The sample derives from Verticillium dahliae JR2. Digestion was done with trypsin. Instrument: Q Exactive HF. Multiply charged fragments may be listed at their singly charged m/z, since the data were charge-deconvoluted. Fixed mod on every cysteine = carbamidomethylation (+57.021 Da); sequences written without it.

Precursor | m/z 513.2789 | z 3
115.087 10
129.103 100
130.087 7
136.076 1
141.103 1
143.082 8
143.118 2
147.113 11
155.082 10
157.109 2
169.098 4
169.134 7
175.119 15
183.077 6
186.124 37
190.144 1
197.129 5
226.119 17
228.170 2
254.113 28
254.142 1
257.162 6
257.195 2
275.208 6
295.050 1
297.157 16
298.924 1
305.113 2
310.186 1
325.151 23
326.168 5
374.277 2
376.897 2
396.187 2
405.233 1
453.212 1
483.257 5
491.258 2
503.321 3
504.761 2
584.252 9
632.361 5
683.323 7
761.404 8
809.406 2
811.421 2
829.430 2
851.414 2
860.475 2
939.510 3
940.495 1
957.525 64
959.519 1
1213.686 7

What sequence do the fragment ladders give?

Precursor: m/z 513.2789; charge: 3+; neutral mass: 1536.815 Da.

The y series is read from the C-terminus and starts from water plus a proton (19.018):
y1 147.113: +128.095 = K
y2 275.208: +128.095 = K
y3 374.277: +99.069 = V
y4 503.321: +129.044 = E
y5 632.361: +129.040 = E
y6 761.404: +129.043 = E
y7 860.475: +99.071 = V
y8 957.525: +97.050 = P
y? 1213.686: +256.161 = tentatively K + Q, order unknown
Between the last y ion and the whole peptide (MH+): 324.14 = a gap, not read here

Series: b; read from: N-terminus; start: a proton (1.007):
b? 183.077: +182.070 = a gap, not read here
b? 254.113: +71.036 = A
b? 325.151: +71.038 = A
b? 396.187: +71.036 = A
b? 453.212: +57.025 = G

b 453.212 plus y 957.525 differs from the neutral mass plus two protons by 128.09 = K

Sequence with mass gaps: {182.070}AAAGKPVEEEVKK.

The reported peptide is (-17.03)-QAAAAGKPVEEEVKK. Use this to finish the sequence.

(-17.03)-QA weighs 182.069, for the gap of 182.070.
Total: 1536.815 Da calculated, 1536.815 Da from the precursor.

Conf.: very strong
Annotation: 129.103 = y1-H2O | 957.525 = y8 | 186.124 = GK internal | 254.113 = b3 | 325.151 = b4 | 226.119 = a3 | 297.157 = a4 | 147.113 = y1 | 115.087 = AA-CO internal | 155.082 = a2 | 143.082 = AA internal | 761.404 = y6 | 683.323 = PVEEEV internal | 130.087 = y1-NH3 | 169.134 = PV-CO internal | 1213.686 = y11 | 183.077 = b2 | 257.162 = AGK internal | 275.208 = y2 | 197.129 = PV internal | 632.361 = y5 | 503.321 = y4 | 939.510 = y8-H2O | 374.277 = y3 | 860.475 = y7 | 228.170 = VK internal | 396.187 = b5 | 257.195 = y2-H2O | 940.495 = y8-NH3 | 453.212 = b6